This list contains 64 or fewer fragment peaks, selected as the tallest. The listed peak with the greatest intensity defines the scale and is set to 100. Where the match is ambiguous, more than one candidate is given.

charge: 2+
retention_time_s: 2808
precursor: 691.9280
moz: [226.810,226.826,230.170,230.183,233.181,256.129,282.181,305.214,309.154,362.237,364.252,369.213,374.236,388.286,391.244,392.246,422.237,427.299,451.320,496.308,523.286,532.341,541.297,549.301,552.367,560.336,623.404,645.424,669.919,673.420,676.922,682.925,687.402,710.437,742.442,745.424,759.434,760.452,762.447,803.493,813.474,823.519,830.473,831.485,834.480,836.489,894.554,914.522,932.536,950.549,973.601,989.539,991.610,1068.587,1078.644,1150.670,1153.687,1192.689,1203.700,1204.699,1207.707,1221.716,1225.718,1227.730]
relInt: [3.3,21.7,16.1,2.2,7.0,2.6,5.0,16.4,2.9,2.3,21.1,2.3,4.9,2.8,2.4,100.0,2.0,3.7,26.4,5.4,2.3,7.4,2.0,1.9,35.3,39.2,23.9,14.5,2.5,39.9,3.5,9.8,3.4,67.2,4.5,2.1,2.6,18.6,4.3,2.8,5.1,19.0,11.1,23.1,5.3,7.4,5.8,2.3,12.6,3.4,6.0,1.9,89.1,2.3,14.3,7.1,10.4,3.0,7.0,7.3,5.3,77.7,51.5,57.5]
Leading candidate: (tmtpro)-SPAISATK(tmtpro)
Reliability: 0.99
Lower-ranked matches: n/a
Modifications: a TMTpro tag on the N-terminus and a TMTpro tag on K8 | Explained intensity: 62% | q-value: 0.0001 | Residues the ladder does not order: none
Matched peaks: 282.181 [int PAI], 305.214 [intact tag], 364.252 [a1], 369.213 [int PAIS], 392.246 [b1], 451.320 [y1], 496.308 [y7^2+], 532.341 [a3], 541.297 [int PAISAT], 552.367 [y2], 560.336 [b3], 623.404 [y3], 645.424 [a4], 673.420 [b4], 682.925 [precursor-H2O^2+], 710.437 [y4], 742.442 [b5-H2O], 760.452 [b5], 803.493 [a6], 813.474 [b6-H2O], 823.519 [y5], 831.485 [b6], 894.554 [y6], 914.522 [b7-H2O], 932.536 [b7], 973.601 [y7-H2O], 991.610 [y7]

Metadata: Digestion enzyme: trypsin. Mass spectrometer: Orbitrap Fusion Lumos.